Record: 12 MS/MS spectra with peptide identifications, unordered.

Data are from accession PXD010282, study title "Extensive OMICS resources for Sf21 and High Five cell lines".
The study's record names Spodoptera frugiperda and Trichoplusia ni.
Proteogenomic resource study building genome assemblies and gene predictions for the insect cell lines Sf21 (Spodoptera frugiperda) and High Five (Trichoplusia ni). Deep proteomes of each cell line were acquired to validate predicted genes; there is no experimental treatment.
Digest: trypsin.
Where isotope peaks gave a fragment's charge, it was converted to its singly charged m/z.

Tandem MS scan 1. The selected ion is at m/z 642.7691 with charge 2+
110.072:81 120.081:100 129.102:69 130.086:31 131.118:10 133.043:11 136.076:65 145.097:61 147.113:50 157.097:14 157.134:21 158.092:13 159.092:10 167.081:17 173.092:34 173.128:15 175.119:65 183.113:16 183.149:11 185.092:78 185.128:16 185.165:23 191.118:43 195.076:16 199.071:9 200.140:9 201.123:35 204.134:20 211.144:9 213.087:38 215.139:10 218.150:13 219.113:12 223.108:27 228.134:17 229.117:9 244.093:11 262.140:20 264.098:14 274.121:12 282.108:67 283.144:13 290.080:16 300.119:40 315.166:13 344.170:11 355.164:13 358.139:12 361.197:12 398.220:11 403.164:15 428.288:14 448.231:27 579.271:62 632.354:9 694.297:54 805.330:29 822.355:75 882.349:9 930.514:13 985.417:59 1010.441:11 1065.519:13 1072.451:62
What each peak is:
175.119 → y1 +R
361.197 → y2 +W
448.231 → y3 +S
579.271 → y4 +M
694.297 → y5 +D
822.355 → y6 +Q
985.417 → y7 +Y
1072.451 → y8 +S
213.087 → b2 +DP
300.119 → b3 +S
158.092 → y1-NH3
344.170 → y2-NH3
805.330 → y6-NH3
403.164 → y6-NH3++
195.076 → b2-H2O
282.108 → b3-H2O
185.092 → a2
244.093 → internal QD
274.121 → internal SW
136.076 → Imm-Y
159.092 → Imm-W
Ranking: {"DPSYQDMSWR": 0.99}
Calculated monoisotopic mass: 1283.5241 Da
Matched intensity: 46%

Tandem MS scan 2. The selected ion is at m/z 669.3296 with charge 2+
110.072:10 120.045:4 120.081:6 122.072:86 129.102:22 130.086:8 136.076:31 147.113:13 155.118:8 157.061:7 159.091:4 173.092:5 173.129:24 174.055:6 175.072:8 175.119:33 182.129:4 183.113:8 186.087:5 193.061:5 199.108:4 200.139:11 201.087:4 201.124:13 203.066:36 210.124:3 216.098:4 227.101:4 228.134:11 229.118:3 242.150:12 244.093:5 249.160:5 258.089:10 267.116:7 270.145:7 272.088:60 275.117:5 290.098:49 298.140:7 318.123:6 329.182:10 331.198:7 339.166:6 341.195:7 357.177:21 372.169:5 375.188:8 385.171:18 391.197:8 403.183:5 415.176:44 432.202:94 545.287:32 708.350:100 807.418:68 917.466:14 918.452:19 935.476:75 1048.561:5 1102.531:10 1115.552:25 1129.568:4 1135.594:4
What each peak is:
175.119 → y1 +R
432.202 → y3 +PC[+57.0215]
545.287 → y4 +I
708.350 → y5 +Y
807.418 → y6 +V
935.476 → y7 +Q
1048.561 → y8 +I
1135.594 → y9 +S
203.066 → b2 +SD
290.098 → b3 +S
403.183 → b4 +I
318.123 → y2-NH3
415.176 → y3-NH3
918.452 → y7-NH3
272.088 → b3-H2O
385.171 → b4-H2O
175.072 → a2
375.188 → a4
173.129 → internal SI-CO
183.113 → internal SI-H2O
200.139 → internal QV-CO
201.124 → internal SI
228.134 → internal QV
242.150 → internal IQ
258.089 → internal PC[+57.0215]
329.182 → internal SIQ
391.197 → internal QVY
136.076 → Imm-Y
Ranking: {"SDSIQVYIPC[+57.0215]R": 0.99}
Calculated monoisotopic mass: 1336.6445 Da
Matched intensity: 70%

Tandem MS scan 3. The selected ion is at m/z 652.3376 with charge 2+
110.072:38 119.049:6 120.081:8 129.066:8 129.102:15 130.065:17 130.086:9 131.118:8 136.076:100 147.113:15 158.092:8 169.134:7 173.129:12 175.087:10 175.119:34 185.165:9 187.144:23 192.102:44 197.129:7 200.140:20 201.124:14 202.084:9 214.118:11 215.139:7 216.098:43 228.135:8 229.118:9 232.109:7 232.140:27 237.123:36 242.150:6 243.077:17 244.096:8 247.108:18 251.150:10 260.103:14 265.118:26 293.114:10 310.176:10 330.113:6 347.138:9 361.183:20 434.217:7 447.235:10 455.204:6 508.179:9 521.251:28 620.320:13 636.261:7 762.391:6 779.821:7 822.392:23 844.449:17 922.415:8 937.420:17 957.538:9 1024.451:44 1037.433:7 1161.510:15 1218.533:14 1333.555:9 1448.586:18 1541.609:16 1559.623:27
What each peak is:
147.113 → y1 +K
844.449 → y7
957.538 → y8 +I
216.098 → b2 +TN
347.138 → b3 +M
129.102 → y1-H2O
130.086 → y1-NH3
330.113 → b3-NH3
Ranking: {"TNMINNENLLK": 0.90}
Calculated monoisotopic mass: 1302.6602 Da
Matched intensity: 12%

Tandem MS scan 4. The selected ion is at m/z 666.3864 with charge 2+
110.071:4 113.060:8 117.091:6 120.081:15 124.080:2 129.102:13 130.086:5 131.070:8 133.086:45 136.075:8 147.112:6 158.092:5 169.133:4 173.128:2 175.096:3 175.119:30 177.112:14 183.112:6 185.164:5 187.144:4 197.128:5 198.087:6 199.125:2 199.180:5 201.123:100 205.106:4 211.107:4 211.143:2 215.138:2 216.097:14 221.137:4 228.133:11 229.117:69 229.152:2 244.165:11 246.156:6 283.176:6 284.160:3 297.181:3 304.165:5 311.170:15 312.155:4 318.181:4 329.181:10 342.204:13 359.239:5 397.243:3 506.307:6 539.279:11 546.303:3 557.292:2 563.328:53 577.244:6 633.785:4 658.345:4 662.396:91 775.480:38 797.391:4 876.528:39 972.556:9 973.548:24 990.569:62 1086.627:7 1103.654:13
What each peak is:
175.119 → y1 +R
246.156 → y2 +A
359.239 → y3 +L
506.307 → y4 +F
563.328 → y5 +G
662.396 → y6 +V
775.480 → y7 +I
876.528 → y8 +T
990.569 → y9 +N
1103.654 → y10 +L
229.117 → b2 +DL
342.204 → b3 +L
557.292 → b5 +NT
158.092 → y1-NH3
546.303 → y5-NH3
972.556 → y9-H2O
211.107 → b2-H2O
539.279 → b5-H2O
201.123 → a2
187.144 → internal TI-CO
197.128 → internal TI-H2O
198.087 → internal NT-H2O
215.138 → internal TI
216.097 → internal NT
228.133 → internal LN
304.165 → internal VGF
311.170 → internal LNT-H2O
318.181 → internal GFL
329.181 → internal LNT
120.081 → Imm-F
Ranking: {"DLLNTIVGFLAR": 0.99}
Calculated monoisotopic mass: 1330.7609 Da
Matched intensity: 73%

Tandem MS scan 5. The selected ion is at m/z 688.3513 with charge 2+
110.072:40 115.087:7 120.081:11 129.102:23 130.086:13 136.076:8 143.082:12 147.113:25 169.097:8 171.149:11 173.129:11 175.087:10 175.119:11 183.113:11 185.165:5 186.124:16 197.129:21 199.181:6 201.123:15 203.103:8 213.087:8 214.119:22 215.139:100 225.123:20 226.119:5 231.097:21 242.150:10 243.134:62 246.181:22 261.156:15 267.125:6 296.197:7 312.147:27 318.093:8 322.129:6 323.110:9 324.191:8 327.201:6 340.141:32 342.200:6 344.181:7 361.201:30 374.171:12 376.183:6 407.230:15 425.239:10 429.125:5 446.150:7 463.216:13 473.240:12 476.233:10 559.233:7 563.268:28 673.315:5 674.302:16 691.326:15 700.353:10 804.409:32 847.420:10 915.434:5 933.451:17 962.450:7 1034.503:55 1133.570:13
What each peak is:
147.113 → y1 +K
246.181 → y2 +V
476.233 → y4 +DD
563.268 → y5 +S
691.326 → y6 +Q
804.409 → y7 +L
933.451 → y8 +E
1034.503 → y9 +T
1133.570 → y10 +V
243.134 → b2 +EL
342.200 → b3 +V
129.102 → y1-H2O
130.086 → y1-NH3
344.181 → y3-NH3
673.315 → y6-H2O
674.302 → y6-NH3
915.434 → y8-H2O
225.123 → b2-H2O
324.191 → b3-H2O
425.239 → b4-H2O
215.139 → a2
173.129 → internal VT-CO
183.113 → internal VT-H2O
201.123 → internal VT
203.103 → internal TE-CO
213.087 → internal TE-H2O
231.097 → internal TE
242.150 → internal LQ
318.093 → internal SDD
446.150 → internal QSDD
Ranking: {"ELVTELQSDDVK": 0.99}
Calculated monoisotopic mass: 1374.6878 Da
Matched intensity: 58%

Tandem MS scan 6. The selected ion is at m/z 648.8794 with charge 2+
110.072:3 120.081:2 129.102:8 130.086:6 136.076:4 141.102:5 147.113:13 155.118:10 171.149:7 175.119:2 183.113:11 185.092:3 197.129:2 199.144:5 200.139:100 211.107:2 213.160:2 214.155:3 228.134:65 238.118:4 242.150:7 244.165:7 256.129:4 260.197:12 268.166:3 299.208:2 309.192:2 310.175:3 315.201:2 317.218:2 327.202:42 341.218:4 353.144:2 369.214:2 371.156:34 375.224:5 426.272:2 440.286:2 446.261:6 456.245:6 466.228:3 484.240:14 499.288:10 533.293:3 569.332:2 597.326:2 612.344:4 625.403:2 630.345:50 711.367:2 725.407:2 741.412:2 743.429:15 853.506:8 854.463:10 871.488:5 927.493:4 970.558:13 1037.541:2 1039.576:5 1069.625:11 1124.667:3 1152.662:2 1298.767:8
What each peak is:
147.113 → y1 +K
260.197 → y2 +I
375.224 → y3 +D
446.261 → y4 +A
533.293 → y5 +S
630.345 → y6 +P
743.429 → y7 +L
871.488 → y8 +Q
970.558 → y9 +V
1069.625 → y10 +V
228.134 → b2 +NI
327.202 → b3 +V
426.272 → b4 +V
129.102 → y1-H2O
130.086 → y1-NH3
854.463 → y8-NH3
211.107 → b2-NH3
309.192 → b3-H2O
310.175 → b3-NH3
200.139 → a2
299.208 → a3
171.149 → internal VV-CO
185.092 → internal PS
199.144 → internal VV
213.160 → internal IV
214.155 → internal QL-CO
238.118 → internal PSA-H2O
242.150 → internal QL
256.129 → internal PSA
341.218 → internal VQL
369.214 → internal LPSA
371.156 → internal PSAD
440.286 → internal IVVQ
484.240 → internal PSADI
Ranking: {"NIVVQLPSADIK": 0.99}
Calculated monoisotopic mass: 1295.7449 Da
Matched intensity: 80%

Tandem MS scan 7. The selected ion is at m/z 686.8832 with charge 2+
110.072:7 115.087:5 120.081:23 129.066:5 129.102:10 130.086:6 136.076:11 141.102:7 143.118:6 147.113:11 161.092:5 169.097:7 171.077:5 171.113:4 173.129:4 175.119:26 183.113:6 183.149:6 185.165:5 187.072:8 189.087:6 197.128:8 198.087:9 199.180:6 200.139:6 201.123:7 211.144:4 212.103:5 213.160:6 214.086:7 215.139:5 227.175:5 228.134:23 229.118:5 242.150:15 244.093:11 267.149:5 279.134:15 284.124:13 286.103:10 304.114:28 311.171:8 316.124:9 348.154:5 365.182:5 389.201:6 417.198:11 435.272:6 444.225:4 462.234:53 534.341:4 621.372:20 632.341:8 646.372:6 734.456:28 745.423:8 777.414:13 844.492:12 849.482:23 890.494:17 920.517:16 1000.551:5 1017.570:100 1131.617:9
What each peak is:
175.119 → y1 +R
435.272 → y3 +LF
534.341 → y4 +V
621.372 → y5 +S
734.456 → y6 +I
849.482 → y7 +D
920.517 → y8 +A
1017.570 → y9 +P
1131.617 → y10 +N
129.066 → b2 +GA
242.150 → b3 +L
1000.551 → y9-NH3
284.124 → internal PAD
120.081 → Imm-F
Ranking: {"GALNPADISVLFR": 0.99}
Calculated monoisotopic mass: 1371.7510 Da
Matched intensity: 39%

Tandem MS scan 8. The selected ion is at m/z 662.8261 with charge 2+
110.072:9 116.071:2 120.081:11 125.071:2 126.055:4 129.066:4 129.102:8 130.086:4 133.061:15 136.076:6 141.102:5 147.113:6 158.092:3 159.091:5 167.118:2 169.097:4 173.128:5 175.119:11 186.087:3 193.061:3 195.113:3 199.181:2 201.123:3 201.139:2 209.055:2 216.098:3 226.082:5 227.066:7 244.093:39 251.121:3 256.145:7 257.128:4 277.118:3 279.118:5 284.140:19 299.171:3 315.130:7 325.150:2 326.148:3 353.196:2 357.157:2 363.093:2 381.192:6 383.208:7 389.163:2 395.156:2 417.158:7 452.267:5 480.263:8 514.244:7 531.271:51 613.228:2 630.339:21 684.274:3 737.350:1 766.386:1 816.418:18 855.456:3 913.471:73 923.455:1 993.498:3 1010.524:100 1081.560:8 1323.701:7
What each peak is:
175.119 → y1 +R
531.271 → y4 +PC[+57.0215]V
630.339 → y5 +V
816.418 → y6 +W
913.471 → y7 +P
1010.524 → y8 +P
1081.560 → y9 +A
244.093 → b2 +DQ
315.130 → b3 +A
158.092 → y1-NH3
514.244 → y4-NH3
993.498 → y8-NH3
226.082 → b2-H2O
227.066 → b2-NH3
395.156 → b4-NH3
216.098 → a2
141.102 → internal AP-CO
167.118 → internal PP-CO
169.097 → internal AP
195.113 → internal PP
256.145 → internal PW-CO
284.140 → internal PW
357.157 → internal VPC[+57.0215]
381.192 → internal PPW
383.208 → internal PWV
480.263 → internal PPWV
159.091 → Imm-W
Ranking: {"DQAPPWVPC[+57.0215]VR": 0.99}
Calculated monoisotopic mass: 1323.6394 Da
Matched intensity: 74%

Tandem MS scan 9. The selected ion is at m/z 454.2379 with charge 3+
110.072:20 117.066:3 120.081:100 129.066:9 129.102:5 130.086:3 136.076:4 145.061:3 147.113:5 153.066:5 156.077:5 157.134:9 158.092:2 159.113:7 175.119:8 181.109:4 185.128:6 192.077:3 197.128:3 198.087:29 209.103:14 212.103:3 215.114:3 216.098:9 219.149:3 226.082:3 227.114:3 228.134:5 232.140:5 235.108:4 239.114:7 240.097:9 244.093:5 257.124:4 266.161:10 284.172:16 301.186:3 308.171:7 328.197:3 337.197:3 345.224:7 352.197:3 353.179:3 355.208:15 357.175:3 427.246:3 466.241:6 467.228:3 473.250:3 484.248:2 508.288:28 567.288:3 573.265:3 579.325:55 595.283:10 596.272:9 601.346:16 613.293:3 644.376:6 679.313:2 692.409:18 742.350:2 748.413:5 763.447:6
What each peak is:
147.113 → y1 +K
284.172 → y2 +H
355.208 → y3 +A
601.346 → y5 +FV
748.413 → y6 +F
257.124 → b2 +QQ
484.248 → b4 +LN
613.293 → b5 +E
129.102 → y1-H2O
130.086 → y1-NH3
266.161 → y2-H2O
337.197 → y3-H2O
239.114 → b2-H2O
240.097 → b2-NH3
352.197 → b3-H2O
353.179 → b3-NH3
466.241 → b4-H2O
467.228 → b4-NH3
595.283 → b5-H2O
596.272 → b5-NH3
742.350 → b6-H2O
181.109 → internal AH-CO
209.103 → internal AH
216.098 → internal NE-CO
226.082 → internal NE-H2O
228.134 → internal LN
244.093 → internal NE
308.171 → internal VAH
357.175 → internal LNE
110.072 → Imm-H
120.081 → Imm-F
Ranking: {"QQLNEFFVAHK": 0.99}
Calculated monoisotopic mass: 1359.6935 Da
Matched intensity: 55%

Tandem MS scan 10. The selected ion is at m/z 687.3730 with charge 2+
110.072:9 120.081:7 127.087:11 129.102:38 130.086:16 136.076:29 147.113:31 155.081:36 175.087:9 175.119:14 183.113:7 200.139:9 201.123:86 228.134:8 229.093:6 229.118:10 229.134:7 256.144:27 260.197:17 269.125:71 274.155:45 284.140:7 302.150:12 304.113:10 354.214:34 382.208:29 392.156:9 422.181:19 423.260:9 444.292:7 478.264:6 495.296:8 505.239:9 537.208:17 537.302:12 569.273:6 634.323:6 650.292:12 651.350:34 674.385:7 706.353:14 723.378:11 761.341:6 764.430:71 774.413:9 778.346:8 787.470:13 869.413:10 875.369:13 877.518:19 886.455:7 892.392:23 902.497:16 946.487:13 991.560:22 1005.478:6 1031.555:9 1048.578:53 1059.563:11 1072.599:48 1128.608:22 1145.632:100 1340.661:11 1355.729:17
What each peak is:
147.113 → y1 +K
260.197 → y2 +L
423.260 → y3 +Y
537.302 → y4 +N
651.350 → y5 +N
764.430 → y6 +L
877.518 → y7 +I
991.560 → y8 +N
1048.578 → y9 +G
1145.632 → y10 +P
229.118 → b2 +DL
129.102 → y1-H2O
130.086 → y1-NH3
634.323 → y5-NH3
1031.555 → y9-NH3
1128.608 → y10-NH3
201.123 → a2
127.087 → internal PG-CO
155.081 → internal PG
200.139 → internal NI-CO
228.134 → internal NI
229.093 → internal NN
269.125 → internal PGN
382.208 → internal LPGN
392.156 → internal NNY
495.296 → internal PGNIL
505.239 → internal LNNY
136.076 → Imm-Y
Ranking: {"DLPGNILNNYLK": 0.99}
Calculated monoisotopic mass: 1372.7351 Da
Matched intensity: 61%

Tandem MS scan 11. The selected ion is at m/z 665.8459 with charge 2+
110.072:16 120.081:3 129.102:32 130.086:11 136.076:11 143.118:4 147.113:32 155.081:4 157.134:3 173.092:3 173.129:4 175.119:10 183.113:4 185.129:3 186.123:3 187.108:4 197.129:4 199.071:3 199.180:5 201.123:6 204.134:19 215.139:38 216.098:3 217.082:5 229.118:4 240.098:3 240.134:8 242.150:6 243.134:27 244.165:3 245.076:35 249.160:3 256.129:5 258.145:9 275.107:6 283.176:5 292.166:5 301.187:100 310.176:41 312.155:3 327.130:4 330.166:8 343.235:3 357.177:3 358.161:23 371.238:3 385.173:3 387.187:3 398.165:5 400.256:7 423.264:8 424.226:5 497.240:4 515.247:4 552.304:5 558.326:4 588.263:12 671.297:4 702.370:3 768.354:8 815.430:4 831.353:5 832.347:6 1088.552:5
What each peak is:
147.113 → y1 +K
204.134 → y2 +G
301.187 → y3 +P
400.256 → y4 +V
558.326 → y6 +SA
815.430 → y8 +EQ
1088.552 → y11 +SSV
243.134 → b2 +LE
330.166 → b3 +S
129.102 → y1-H2O
130.086 → y1-NH3
186.123 → y2-H2O
187.108 → y2-NH3
283.176 → y3-H2O
312.155 → b3-H2O
215.139 → a2
155.081 → internal PG
197.129 → internal VP
199.071 → internal ES-H2O
201.123 → internal VE-CO
216.098 → internal QS
217.082 → internal ES
229.118 → internal VE
240.134 → internal SAV-H2O
258.145 → internal SAV
357.177 → internal VEQ
Ranking: {"LESSVEQSAVPGK": 0.99}
Calculated monoisotopic mass: 1329.6776 Da
Matched intensity: 55%

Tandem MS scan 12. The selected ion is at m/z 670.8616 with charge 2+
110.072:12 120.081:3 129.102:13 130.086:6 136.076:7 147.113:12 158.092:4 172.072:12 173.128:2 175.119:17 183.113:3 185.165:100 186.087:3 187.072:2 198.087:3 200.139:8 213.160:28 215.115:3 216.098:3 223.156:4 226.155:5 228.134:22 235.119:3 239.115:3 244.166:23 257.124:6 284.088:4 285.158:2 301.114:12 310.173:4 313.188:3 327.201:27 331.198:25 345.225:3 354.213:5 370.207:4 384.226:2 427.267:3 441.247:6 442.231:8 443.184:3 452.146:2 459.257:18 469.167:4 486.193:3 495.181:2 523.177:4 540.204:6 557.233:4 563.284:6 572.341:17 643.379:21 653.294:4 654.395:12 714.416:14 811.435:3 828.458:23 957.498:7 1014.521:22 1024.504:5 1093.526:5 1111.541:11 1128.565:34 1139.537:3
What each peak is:
147.113 → y1 +K
244.166 → y2 +P
331.198 → y3 +S
459.257 → y4 +Q
572.341 → y5 +I
643.379 → y6 +A
714.416 → y7 +A
828.458 → y8 +N
957.498 → y9 +E
1014.521 → y10 +G
1128.565 → y11 +N
213.160 → b2 +VI
327.201 → b3 +N
384.226 → b4 +G
129.102 → y1-H2O
130.086 → y1-NH3
226.155 → y2-H2O
313.188 → y3-H2O
441.247 → y4-H2O
442.231 → y4-NH3
811.435 → y8-NH3
1111.541 → y11-NH3
310.173 → b3-NH3
185.165 → a2
158.092 → internal NA-CO
172.072 → internal NG
186.087 → internal NA
187.072 → internal GE
198.087 → internal QS-H2O
200.139 → internal IN-CO
216.098 → internal QS
228.134 → internal IN
257.124 → internal NAA
285.158 → internal ING
301.114 → internal NGE
370.207 → internal NAAI
Ranking: {"VINGENAAIQSPK": 0.99}
Calculated monoisotopic mass: 1339.7096 Da
Matched intensity: 79%